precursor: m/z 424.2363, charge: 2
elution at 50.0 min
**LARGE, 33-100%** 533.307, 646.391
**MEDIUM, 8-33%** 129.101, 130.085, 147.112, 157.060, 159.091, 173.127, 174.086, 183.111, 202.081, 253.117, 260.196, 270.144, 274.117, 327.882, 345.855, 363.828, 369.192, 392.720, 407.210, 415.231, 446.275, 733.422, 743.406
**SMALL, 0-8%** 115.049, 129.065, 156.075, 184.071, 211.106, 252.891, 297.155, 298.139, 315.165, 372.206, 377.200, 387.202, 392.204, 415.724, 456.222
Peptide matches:
1. NSISWLK 0.99
Theoretical neutral mass: 846.4600 Da
Precursor error: -2.2 ppm
Fragment assignments: 533.307 (y4); 646.391 (y5); 733.422 (y6); 174.086 (a2); 260.196 (y2); 147.112 (y1); 202.081 (b2); 274.117 (int(SW)); 446.275 (y3); 159.091 (immonium W); 415.231 (p-H2O^2); 130.085 (y1-NH3); 129.101 (y1-H2O); 369.192 (int(ISW-H2O)); 387.202 (int(ISW)); 297.155 (b3-H2O); 315.165 (b3); 184.071 (b2-H2O); 298.139 (b3-NH3); 415.724 (p-NH3^2)

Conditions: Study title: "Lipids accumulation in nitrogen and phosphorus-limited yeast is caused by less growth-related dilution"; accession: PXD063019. Species listed for the study: Yarrowia lipolytica and Rhodotorula toruloides. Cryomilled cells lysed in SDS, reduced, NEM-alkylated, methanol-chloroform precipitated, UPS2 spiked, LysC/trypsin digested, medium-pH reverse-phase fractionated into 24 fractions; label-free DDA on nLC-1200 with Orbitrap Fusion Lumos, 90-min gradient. Experimental condition: strain: IFO0880; material: cells; method: label-free data-dependent acquisition, Orbitrap Fusion Lumos. The proteins were cleaved with trypsin. Frag. method: HCD.